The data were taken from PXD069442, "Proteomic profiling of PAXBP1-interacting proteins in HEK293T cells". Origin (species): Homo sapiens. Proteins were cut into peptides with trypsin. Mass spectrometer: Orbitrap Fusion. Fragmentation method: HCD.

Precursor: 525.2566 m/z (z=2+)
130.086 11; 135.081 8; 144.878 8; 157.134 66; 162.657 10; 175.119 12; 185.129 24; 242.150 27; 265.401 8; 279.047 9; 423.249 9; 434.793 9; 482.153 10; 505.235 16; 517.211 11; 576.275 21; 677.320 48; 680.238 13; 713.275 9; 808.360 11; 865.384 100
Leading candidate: ALGMTASQDR (prob. 0.99)
Modified residues: none | Explained intensity: 74% | Backbone bonds with an ion: 6 of 9 | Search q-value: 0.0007 | Species: Homo sapiens | Stretches of unproven order: A1-L2, S7-D9
Ions assigned:
157.134  a2
175.119  y1
185.129  b2
242.150  b3
505.235  y4
576.275  y5
677.320  y6
808.360  y7
865.384  y8